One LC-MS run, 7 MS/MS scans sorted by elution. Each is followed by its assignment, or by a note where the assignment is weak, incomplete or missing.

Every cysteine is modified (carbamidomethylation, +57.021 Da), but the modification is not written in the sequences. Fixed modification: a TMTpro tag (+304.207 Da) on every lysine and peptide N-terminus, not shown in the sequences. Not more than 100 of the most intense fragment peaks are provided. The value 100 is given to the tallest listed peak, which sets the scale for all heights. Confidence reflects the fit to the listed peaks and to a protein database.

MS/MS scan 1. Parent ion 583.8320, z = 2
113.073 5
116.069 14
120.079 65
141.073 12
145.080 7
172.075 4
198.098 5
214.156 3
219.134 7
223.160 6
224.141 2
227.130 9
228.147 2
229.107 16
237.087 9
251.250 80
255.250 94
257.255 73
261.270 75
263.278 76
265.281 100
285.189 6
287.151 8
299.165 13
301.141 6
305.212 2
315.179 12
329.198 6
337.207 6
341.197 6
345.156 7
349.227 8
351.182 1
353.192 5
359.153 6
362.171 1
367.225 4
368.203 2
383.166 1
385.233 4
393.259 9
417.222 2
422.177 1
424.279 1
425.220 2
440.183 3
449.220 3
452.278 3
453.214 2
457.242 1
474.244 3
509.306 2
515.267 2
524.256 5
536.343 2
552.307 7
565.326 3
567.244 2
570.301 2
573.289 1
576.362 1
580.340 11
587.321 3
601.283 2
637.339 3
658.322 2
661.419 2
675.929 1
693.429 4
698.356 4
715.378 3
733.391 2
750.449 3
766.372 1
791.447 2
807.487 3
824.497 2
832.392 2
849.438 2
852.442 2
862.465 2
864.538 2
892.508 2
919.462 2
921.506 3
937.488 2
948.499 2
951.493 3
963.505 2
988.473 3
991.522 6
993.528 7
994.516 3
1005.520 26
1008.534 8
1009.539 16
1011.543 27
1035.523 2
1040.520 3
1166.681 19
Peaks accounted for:
417.222 → y4
474.244 → y5 +G
587.321 → y6 +L
715.378 → y7 +Q
452.278 → b1 +F
580.340 → b2 +Q
693.429 → b3 +L
750.449 → b4 +G
921.506 → b6 +GN
228.147 → y2-H2O
229.107 → y5-NH3++
570.301 → y6-NH3
698.356 → y7-NH3
120.079 → imm. F
305.212 → tag ion
Leading candidate: FQLGGNAR
Assignment confidence: probable
Theoretical neutral mass: 1165.6528 Da | Bonds covered: 5 of 7 | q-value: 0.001

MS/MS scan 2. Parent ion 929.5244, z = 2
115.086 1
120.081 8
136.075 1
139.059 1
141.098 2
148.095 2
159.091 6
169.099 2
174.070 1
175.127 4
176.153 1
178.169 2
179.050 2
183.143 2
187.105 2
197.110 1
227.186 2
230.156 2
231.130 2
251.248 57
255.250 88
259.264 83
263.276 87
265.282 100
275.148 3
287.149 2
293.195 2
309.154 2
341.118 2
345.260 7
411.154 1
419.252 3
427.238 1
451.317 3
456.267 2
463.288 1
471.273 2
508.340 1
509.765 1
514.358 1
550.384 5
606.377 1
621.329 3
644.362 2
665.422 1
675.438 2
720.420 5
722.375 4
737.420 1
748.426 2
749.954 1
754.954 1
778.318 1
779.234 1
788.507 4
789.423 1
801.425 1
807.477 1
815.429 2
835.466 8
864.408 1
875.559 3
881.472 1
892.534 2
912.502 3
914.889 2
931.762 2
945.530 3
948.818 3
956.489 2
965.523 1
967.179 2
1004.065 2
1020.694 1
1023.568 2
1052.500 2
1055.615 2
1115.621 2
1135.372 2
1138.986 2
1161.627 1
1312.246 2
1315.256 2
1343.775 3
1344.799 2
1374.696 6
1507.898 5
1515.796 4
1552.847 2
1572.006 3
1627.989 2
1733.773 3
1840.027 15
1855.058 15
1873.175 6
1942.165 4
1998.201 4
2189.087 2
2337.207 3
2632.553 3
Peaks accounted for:
451.317 → y1 +K
550.384 → y2 +V
892.534 → y5 +NLD
1023.568 → y6 +M
419.252 → b1 +N
621.329 → b3 +AM
722.375 → b4 +T
835.466 → b5 +L
Leading candidate: NAMTLMNLDVK
Assignment confidence: probable
Theoretical neutral mass: 1857.0349 Da | Bonds covered: 7 of 10 | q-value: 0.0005

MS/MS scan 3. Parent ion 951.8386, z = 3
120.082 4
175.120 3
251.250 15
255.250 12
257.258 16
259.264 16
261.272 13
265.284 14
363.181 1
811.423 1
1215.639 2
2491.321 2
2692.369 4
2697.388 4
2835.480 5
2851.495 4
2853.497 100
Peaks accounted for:
175.120 → y1 +R
363.181 → y3 +GM
1215.639 → y8
811.423 → b5
2491.321 → b18
2853.497 → p
120.082 → imm. F
Leading candidate: STGNFLTLSQAVDKFSADGMR
Assignment confidence: possible

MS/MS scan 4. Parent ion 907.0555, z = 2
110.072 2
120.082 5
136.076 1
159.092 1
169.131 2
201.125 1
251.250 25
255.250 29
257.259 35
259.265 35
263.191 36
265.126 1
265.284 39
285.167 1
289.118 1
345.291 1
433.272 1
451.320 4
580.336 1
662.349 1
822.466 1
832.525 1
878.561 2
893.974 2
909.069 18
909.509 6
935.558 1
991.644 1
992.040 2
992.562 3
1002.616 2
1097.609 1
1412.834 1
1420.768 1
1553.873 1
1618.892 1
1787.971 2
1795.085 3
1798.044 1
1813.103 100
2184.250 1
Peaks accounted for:
451.320 → y1 +K
878.561 → y6
991.644 → y7 +L
433.272 → b1 +Q
580.336 → b2 +F
822.466 → b4 +LE
935.558 → b5 +L
992.562 → b6 +G
1813.103 → p
120.082 → imm. F
Leading candidate: QFLELGSGLLK
Assignment confidence: probable
Theoretical neutral mass: 1812.1006 Da | Bonds covered: 6 of 10 | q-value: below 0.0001

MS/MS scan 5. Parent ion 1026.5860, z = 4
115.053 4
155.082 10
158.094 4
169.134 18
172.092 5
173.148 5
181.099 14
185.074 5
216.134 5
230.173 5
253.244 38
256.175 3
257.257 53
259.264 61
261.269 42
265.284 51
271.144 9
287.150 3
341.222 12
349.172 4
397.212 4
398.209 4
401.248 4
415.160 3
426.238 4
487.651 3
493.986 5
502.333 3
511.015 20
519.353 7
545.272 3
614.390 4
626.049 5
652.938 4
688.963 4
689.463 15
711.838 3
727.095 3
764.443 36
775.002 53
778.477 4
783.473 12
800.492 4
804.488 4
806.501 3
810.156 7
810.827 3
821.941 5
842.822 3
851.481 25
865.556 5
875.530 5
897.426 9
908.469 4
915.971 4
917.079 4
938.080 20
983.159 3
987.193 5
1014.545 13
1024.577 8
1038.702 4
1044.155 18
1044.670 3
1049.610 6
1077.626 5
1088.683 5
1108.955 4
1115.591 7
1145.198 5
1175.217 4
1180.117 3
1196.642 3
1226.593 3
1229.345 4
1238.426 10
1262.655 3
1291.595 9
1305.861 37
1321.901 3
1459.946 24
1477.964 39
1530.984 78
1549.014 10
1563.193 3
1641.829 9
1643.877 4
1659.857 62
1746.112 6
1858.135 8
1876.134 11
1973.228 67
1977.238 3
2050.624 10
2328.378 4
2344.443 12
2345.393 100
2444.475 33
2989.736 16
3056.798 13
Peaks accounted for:
764.443 → y4
851.481 → y5 +S
426.238 → y5++
1014.545 → y6 +Y
1115.591 → y7 +T
1262.655 → y8 +F
1659.857 → y12
908.469 → y14++ +GV
1305.861 → b7
688.963 → b8++ +A
1477.964 → b9 +T
1549.014 → b10 +A
775.002 → b10++
938.080 → b13++ +PTQ
1044.155 → b15++ +VL
2345.393 → b18 +SNG
2444.475 → b19 +V
1641.829 → y12-H2O
1459.946 → b9-H2O
1530.984 → b10-H2O
1858.135 → b13-NH3
2328.378 → b18-NH3
545.272 → internal PVSNF
Leading candidate: KVTVLGVATAPTQVLSNGVPVSNFTYSPESK
Assignment confidence: probable
Theoretical neutral mass: 4102.3136 Da | Bonds covered: 14 of 30 | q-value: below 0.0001

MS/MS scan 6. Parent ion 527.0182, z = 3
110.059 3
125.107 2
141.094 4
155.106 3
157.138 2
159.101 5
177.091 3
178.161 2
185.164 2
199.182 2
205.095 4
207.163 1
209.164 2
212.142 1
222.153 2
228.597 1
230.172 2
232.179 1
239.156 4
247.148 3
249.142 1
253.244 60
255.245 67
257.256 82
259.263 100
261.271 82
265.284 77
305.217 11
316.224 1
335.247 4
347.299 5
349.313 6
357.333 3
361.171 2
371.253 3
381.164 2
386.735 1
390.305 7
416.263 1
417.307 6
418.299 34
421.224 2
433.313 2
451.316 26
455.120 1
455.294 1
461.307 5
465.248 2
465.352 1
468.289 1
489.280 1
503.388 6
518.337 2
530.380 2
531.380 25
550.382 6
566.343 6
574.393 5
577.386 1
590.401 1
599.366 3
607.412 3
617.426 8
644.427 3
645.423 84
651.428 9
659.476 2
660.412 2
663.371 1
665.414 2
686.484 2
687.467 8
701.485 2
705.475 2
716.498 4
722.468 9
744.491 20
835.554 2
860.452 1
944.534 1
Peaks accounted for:
451.316 → y1 +K
550.382 → y2 +V
651.428 → y3 +T
722.468 → y4 +A
835.554 → y5 +L
418.299 → b1 +L
531.380 → b2 +L
645.423 → b3 +N
744.491 → b4 +V
390.305 → a1
503.388 → a2
617.426 → a3
716.498 → a4
Leading candidate: LLNVLATVK
Assignment confidence: confident
Theoretical neutral mass: 1578.0366 Da | Bonds covered: 8 of 8 | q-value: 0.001

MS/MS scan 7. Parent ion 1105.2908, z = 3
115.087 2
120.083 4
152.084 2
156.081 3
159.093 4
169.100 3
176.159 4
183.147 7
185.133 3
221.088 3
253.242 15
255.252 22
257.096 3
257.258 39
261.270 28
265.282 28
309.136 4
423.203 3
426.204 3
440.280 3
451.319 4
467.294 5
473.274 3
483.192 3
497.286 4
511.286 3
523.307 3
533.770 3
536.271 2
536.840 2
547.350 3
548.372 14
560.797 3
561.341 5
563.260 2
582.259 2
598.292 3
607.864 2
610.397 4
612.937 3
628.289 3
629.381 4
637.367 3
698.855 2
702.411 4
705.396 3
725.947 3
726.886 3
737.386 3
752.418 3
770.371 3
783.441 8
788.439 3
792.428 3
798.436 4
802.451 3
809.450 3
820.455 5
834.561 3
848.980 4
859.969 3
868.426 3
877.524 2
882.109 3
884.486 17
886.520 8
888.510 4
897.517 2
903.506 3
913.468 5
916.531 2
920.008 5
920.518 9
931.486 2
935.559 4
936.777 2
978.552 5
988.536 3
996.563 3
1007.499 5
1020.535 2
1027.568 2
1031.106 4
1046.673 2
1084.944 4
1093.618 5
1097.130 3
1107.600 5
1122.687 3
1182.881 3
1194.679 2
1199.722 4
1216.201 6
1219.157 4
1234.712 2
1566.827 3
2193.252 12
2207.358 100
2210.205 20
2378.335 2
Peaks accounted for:
451.319 → y1 +K
548.372 → y2 +P
935.559 → y6
1234.712 → y8 +LW
788.439 → b5
2193.252 → b20
473.274 → b2-H2O
1027.568 → b8-H2O
159.093 → imm. W
Leading candidate: GEPLSVGTSGPPSLLAALQLWGTTQPK
Assignment confidence: possible

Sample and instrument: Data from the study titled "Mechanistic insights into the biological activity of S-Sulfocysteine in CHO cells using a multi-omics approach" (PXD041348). This sample is of Cricetulus griseus origin. Experimental condition: run type: fraction series; strain: CHO-K1 GS; material: cells; extract: tryptic peptides, high pH reversed-phase fraction; fraction: fraction 4. The enzyme used for digestion was trypsin. Note that the instrument was timsTOF Pro.